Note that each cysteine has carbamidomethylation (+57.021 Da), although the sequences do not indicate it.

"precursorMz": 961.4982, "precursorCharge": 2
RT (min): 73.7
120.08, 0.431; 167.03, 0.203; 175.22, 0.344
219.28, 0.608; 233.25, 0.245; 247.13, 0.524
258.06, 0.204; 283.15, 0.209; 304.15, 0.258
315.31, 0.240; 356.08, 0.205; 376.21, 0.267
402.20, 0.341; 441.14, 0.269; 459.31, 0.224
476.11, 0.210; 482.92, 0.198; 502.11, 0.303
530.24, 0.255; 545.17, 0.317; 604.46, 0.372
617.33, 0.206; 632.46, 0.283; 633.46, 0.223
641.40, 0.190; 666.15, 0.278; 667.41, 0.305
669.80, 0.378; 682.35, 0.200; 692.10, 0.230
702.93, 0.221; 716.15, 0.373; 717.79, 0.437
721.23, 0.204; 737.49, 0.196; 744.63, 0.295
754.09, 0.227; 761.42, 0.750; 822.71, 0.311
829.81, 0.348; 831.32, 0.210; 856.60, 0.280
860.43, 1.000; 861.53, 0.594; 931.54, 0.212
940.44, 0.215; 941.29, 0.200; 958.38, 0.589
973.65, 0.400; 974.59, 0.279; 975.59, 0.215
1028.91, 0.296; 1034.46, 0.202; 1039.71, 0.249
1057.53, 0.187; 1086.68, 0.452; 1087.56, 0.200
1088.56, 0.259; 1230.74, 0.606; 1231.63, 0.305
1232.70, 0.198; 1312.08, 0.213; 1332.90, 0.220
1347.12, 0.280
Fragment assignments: 175.22 y1 | 402.20 y4 | 632.46 y6 | 761.42 y7 | 860.43 y8 | 973.65 y9 | 1086.68 y10 | 1230.74 y12 | 247.13 b2 | 931.54 b10-18 | 219.28 a2 | 120.08 immonium F | 861.53 y8 isotope | 974.59 y9 isotope | 1087.56 y10 isotope | 1231.63 y12 isotope
Peptide: VFIGSSTGSLLVEDDAGVR
Estimated confidence: 0.99
Next best: none
Modified residues: none; Molecular formula: C83H136N22O30; Precursor error: +1.3 ppm; Share of listed intensity explained: 37%; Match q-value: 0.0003; Neutral mass: 1920.982 Da; Order not shown by the fragments: V1-F2, I3-T7, G8-S9, A16-V18

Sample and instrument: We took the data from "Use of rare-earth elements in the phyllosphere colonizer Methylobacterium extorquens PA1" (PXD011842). Organism(s): Methylorubrum extorquens PA1. Sample conditions: strain: PA1; material: bacterial cells. Peptides were generated by digestion with trypsin. The measurements used Orbitrap Fusion as the mass spectrometer and HCD for fragmentation. Expect fragment mass errors of up to 0.5 m/z.